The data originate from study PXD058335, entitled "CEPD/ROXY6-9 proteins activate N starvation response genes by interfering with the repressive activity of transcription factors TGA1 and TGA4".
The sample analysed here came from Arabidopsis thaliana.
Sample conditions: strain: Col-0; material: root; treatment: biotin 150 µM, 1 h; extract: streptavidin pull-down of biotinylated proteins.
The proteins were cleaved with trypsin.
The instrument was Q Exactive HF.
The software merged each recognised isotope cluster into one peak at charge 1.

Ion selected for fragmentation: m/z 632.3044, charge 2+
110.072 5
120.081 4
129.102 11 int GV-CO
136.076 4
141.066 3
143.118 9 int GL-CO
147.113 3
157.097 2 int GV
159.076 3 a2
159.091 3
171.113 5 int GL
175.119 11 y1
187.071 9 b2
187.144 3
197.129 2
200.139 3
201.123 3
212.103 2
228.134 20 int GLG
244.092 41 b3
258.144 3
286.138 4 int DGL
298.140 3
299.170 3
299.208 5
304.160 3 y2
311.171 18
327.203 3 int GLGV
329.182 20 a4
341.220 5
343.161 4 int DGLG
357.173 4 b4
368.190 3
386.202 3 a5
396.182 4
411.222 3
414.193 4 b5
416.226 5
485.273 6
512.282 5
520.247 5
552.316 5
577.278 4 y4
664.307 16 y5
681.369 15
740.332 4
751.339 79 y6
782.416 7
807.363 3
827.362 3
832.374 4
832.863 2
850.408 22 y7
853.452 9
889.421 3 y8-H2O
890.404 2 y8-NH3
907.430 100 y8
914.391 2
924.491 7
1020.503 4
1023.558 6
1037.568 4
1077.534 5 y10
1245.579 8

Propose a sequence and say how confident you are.
ADGLGVSSC[Carbamidomethyl]IER
Est. probability: 0.99

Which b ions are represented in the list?
b2, b3, b4 and b5.

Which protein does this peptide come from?
3-oxoacyl-[acyl-carrier-protein] synthase I, chloroplastic (KAS1, P52410), residues 335 to 346; the same sequence is also encoded elsewhere (other genes: 1).